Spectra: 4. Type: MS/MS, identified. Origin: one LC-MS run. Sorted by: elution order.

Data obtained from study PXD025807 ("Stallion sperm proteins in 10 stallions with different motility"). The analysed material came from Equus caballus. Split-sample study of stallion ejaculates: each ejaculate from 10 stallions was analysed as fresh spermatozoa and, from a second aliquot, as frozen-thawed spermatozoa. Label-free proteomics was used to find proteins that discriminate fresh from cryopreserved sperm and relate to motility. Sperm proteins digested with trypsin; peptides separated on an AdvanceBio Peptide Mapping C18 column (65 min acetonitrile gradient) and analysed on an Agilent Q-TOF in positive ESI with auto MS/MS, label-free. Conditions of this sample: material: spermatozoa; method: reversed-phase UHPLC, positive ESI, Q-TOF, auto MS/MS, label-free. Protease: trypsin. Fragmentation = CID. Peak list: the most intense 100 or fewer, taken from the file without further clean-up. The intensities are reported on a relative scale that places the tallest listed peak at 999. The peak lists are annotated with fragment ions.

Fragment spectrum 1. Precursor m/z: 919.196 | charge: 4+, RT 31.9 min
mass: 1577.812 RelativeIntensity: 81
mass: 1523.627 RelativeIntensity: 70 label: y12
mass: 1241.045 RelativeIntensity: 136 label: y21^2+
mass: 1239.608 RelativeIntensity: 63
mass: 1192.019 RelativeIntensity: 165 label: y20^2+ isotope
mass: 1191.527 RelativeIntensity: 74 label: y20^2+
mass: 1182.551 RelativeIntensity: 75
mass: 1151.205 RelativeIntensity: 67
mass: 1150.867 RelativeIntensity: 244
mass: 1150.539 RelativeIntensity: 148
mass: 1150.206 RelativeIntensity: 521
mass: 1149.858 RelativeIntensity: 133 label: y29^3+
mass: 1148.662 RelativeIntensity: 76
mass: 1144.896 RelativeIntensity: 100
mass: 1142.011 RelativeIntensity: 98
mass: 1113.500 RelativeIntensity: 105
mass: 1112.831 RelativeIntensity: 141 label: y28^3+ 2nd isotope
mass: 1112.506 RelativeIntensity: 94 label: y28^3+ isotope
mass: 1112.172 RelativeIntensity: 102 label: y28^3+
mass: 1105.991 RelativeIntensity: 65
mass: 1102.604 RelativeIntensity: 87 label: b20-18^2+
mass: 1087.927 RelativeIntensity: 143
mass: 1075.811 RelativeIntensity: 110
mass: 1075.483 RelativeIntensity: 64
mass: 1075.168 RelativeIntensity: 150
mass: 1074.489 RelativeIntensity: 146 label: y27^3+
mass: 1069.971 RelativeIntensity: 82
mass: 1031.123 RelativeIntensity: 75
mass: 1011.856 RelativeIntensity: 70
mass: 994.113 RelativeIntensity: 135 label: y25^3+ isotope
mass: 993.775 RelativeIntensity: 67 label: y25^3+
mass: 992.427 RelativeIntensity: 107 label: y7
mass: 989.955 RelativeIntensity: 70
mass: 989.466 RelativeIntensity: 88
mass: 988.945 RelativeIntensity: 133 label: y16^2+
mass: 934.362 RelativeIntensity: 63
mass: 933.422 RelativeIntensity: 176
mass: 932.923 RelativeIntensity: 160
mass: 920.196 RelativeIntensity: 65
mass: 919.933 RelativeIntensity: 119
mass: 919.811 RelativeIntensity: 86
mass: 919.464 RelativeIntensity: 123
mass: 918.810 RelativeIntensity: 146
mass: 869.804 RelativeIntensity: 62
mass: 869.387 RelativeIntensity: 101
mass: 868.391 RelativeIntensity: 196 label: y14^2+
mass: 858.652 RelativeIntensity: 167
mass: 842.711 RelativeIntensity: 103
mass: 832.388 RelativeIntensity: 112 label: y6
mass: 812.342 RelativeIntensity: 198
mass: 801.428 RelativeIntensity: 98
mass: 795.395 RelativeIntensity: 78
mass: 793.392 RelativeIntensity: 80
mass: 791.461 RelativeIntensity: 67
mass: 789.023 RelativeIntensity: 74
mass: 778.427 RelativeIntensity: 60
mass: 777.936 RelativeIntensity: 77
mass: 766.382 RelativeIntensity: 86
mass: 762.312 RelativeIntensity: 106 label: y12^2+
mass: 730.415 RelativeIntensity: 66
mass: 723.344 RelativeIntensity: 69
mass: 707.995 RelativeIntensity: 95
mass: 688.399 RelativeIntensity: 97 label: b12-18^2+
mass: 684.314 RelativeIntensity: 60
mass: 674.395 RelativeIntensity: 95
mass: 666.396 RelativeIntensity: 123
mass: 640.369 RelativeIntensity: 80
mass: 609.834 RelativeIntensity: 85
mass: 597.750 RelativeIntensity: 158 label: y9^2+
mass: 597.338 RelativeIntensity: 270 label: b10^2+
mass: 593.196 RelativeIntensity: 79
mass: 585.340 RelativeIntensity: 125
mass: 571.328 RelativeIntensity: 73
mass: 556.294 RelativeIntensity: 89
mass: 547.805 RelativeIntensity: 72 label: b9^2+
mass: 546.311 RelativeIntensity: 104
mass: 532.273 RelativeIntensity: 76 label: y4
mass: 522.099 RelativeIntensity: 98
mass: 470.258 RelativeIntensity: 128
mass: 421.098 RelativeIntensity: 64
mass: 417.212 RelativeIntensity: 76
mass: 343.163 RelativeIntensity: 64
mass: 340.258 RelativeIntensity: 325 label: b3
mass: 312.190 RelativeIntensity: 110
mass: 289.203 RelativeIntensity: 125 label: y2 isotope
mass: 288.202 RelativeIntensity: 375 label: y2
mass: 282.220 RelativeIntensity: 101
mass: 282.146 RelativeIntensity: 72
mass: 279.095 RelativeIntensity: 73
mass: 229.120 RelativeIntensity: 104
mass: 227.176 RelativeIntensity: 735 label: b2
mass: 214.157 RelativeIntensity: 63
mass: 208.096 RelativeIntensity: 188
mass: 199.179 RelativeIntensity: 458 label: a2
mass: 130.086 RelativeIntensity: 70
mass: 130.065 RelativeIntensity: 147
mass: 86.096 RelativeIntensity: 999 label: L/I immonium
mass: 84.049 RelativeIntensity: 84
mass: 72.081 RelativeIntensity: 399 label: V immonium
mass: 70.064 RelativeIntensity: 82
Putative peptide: LLLLNQFHDVVTGSC[Carbamidomethyl]IQLVAEEAMC[Carbamidomethyl]HYEDIR (confidence 0.99)
Intensity explained: 45%
Bond coverage: 15 of 30
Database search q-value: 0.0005
Protein: alpha-mannosidase (MAN2C1, F6YTG8)
Location: 572-602
Order not fixed by the main ion series: N5-Q6, F7-D9, T12-C15, I16-Q17, L18-V19, A20-E22, A23-M24, H26-Y27, E28-D29, I30-R31

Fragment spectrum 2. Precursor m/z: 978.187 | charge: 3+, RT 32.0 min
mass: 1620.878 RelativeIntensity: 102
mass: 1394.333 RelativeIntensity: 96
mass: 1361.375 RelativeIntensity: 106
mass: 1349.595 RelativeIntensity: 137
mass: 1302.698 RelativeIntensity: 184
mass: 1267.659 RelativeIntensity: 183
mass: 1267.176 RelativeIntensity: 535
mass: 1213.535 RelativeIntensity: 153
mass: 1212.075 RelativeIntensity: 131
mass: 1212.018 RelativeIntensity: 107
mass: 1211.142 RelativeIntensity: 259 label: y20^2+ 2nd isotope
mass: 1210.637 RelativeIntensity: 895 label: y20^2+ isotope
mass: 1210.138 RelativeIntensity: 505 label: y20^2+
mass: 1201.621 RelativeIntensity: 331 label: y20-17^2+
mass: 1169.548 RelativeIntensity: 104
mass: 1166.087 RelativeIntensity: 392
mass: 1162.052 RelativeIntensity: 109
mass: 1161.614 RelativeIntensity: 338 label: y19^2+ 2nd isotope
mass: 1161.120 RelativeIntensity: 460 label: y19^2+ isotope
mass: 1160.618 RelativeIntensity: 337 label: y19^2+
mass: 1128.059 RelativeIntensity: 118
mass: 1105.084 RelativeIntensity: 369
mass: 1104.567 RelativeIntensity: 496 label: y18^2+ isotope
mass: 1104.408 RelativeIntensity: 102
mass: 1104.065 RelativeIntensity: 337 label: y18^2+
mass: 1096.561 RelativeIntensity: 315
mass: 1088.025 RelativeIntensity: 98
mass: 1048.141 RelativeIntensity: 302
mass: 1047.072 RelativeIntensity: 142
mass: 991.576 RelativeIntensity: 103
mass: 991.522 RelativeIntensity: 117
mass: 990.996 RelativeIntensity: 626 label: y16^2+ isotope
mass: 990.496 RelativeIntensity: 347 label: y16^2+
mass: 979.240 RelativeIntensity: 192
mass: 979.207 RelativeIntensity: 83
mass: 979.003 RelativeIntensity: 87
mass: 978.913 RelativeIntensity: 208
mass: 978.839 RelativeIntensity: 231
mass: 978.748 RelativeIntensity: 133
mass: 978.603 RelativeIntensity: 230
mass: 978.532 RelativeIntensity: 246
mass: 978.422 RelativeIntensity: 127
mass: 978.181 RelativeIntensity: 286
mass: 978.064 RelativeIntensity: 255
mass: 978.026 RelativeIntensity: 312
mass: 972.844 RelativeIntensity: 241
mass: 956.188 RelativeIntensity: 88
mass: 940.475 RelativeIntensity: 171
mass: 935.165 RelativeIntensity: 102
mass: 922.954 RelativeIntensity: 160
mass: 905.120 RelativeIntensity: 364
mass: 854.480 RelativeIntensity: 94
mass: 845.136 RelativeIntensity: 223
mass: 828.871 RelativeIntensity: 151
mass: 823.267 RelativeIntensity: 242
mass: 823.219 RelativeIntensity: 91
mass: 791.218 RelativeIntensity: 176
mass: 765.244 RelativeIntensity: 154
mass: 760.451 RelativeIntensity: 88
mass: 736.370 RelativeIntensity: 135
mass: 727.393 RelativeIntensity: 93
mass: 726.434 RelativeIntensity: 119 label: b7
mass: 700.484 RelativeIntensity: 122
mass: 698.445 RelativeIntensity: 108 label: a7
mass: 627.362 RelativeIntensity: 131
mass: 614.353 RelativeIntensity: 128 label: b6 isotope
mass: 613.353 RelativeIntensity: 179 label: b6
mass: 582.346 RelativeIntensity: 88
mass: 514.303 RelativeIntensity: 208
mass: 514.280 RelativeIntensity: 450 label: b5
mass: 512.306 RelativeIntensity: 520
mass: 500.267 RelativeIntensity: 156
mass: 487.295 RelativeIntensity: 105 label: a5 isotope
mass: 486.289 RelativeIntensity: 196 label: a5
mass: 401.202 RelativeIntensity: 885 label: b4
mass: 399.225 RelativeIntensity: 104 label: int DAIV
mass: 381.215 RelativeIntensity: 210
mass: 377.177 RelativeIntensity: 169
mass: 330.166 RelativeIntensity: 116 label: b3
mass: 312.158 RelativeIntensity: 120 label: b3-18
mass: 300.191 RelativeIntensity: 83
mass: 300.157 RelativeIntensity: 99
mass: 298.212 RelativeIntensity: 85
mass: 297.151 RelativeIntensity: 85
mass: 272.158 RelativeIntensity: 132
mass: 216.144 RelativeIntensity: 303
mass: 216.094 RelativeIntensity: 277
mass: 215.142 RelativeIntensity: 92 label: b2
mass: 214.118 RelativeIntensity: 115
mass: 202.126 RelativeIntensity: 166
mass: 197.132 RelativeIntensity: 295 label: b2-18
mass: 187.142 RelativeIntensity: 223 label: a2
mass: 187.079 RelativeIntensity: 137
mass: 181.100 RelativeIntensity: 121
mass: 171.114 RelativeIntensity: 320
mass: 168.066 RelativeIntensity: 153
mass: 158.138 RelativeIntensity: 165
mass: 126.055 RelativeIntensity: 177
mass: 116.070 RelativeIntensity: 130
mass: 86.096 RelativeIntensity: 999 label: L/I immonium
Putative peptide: LTDAIVLNLTNQYVELLDREELTTR (confidence 0.90)
Intensity explained: 41%
Bond coverage: 7 of 24
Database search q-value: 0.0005
Protein: Maestro heat like repeat family member 2B (MROH2B, F7AX38)
Location: 1524-1548
Order not fixed by the main ion series: L1-T2, N8-L9, T10-R25

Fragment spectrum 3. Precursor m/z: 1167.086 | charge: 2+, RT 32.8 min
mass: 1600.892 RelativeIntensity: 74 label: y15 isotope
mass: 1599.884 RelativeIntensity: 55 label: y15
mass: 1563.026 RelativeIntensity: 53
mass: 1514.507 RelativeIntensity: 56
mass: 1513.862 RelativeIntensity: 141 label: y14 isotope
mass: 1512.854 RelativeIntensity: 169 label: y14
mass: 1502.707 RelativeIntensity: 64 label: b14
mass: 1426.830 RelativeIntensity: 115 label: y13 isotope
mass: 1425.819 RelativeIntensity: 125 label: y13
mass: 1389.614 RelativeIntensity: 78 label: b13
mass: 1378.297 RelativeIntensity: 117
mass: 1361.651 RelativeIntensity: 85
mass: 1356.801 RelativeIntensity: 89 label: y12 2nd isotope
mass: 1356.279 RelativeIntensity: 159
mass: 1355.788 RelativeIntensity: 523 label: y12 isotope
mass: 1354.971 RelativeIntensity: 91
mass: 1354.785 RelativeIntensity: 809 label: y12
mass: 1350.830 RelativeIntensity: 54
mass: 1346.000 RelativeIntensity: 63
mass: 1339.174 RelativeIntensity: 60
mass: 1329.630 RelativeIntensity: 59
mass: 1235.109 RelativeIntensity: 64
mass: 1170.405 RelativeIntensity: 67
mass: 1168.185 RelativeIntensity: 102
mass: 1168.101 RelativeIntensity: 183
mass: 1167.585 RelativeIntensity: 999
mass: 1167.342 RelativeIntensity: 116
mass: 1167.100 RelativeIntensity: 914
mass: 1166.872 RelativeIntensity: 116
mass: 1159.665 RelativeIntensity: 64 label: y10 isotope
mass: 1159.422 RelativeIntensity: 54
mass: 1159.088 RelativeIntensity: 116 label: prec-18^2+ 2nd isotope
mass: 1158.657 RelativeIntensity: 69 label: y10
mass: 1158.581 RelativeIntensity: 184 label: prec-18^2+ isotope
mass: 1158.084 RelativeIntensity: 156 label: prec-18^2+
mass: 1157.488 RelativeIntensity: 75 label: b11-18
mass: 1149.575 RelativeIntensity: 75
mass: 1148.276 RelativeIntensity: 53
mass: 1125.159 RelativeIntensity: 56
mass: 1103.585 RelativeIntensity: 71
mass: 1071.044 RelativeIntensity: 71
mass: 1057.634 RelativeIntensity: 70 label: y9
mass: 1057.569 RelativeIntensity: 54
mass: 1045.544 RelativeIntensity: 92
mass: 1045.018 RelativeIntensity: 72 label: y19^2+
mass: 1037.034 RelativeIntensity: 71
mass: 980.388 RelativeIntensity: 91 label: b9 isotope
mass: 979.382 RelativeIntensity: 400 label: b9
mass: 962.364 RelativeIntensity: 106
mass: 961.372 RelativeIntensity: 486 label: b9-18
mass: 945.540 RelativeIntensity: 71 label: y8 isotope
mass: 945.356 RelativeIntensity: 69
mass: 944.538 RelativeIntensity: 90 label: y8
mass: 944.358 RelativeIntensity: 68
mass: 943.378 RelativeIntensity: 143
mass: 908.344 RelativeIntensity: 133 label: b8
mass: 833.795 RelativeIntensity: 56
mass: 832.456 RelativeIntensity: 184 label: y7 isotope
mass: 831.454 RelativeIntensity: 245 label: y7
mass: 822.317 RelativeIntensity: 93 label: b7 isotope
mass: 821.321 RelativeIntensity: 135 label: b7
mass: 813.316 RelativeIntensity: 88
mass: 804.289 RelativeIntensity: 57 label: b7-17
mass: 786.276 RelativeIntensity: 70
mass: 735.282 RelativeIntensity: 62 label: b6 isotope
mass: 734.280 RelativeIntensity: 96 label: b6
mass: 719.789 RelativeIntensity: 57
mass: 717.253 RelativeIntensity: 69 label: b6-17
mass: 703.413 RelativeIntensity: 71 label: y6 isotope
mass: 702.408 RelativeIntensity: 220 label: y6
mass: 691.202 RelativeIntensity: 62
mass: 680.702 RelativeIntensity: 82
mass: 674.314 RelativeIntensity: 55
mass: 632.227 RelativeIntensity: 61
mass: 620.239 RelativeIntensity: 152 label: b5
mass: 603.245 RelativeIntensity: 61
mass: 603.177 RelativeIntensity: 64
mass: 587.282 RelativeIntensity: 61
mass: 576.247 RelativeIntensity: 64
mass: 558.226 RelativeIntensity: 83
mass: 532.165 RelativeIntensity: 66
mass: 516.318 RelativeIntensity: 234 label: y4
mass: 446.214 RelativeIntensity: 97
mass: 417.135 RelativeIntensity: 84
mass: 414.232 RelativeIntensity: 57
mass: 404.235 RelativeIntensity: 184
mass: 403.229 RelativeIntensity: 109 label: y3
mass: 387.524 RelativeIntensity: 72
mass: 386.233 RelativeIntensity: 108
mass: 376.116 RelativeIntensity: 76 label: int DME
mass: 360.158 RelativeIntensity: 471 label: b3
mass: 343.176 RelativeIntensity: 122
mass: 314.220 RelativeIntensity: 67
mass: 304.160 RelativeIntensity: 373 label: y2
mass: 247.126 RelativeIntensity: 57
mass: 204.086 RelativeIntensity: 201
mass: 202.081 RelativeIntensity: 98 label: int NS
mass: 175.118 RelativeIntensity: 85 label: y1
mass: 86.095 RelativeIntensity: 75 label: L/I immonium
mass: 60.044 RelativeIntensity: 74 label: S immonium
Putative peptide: LMDMENSSAPVTLIESVLVER (confidence 0.99)
Intensity explained: 54%
Bond coverage: 16 of 20
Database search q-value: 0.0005
Protein: BTB domain-containing protein (LOC111770646, A0A3Q2ID94)
Location: 242-262
Order not fixed by the main ion series: L1-M2, M4-E5, P10-V11, S16-V17

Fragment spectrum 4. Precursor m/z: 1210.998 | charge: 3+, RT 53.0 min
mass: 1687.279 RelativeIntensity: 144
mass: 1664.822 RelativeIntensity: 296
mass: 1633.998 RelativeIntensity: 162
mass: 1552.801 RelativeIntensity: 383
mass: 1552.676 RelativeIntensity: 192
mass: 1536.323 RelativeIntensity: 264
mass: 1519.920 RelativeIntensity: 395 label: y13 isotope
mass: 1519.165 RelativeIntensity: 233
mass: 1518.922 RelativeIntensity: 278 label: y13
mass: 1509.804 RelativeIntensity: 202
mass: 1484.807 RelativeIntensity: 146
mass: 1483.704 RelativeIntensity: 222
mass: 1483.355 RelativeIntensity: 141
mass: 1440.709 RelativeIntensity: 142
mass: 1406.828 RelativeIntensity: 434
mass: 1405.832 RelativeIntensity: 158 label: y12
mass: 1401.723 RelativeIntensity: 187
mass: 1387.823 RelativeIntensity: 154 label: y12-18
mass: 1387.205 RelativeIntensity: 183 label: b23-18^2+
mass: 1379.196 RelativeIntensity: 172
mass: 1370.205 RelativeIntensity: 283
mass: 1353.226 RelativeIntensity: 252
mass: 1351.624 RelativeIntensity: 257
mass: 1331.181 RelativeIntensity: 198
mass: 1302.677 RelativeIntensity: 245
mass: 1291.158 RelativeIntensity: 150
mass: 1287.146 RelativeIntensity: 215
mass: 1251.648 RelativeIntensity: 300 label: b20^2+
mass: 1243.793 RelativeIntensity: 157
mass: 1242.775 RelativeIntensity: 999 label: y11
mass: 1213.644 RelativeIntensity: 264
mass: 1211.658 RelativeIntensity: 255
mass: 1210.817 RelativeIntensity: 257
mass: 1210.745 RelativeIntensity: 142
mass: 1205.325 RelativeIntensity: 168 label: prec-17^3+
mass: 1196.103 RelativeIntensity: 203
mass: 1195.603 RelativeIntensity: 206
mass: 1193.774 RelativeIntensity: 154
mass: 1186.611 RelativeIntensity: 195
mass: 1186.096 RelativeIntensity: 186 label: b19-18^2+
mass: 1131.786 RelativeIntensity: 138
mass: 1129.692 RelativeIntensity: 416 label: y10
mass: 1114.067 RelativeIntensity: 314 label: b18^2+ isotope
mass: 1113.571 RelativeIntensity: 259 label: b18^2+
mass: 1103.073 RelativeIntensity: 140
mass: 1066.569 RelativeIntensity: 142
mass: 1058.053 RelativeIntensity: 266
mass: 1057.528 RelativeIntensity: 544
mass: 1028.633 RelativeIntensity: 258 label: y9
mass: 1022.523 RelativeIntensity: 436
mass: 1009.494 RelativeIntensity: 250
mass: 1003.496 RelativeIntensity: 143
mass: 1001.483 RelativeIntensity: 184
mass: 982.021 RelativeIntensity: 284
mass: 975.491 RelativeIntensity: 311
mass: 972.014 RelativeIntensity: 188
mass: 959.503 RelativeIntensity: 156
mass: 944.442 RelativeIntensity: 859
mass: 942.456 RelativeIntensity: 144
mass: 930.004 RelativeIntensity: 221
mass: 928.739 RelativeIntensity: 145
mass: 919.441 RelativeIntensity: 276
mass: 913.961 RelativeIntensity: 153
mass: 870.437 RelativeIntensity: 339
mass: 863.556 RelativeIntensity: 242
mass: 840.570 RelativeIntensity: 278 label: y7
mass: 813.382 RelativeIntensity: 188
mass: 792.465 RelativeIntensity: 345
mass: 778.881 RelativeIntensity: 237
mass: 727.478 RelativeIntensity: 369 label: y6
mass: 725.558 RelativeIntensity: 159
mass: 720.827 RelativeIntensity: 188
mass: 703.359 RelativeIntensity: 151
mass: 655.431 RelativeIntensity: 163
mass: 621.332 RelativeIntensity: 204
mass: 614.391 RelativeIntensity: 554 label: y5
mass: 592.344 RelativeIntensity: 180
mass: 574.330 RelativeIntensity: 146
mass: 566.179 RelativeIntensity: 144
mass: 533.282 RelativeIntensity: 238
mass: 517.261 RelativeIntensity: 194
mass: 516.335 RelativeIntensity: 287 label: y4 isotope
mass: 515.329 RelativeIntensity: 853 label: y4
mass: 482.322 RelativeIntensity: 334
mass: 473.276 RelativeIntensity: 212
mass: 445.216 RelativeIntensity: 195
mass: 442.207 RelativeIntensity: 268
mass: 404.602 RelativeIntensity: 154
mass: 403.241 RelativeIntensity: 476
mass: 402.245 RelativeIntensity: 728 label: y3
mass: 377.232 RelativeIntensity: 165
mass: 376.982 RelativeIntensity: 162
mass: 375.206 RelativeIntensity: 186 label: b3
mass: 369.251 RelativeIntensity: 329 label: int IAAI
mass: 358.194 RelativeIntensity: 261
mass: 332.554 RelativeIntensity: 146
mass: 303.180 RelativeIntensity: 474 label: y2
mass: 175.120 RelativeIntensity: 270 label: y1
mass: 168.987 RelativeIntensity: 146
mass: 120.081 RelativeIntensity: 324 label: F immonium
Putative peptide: FINWPWSDFFRTFIAAILYLTTSIIVLVQR (confidence 0.90)
Intensity explained: 33%
Bond coverage: 13 of 29
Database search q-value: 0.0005
Order not fixed by the main ion series: F1-N3, W4-I17, T22-S23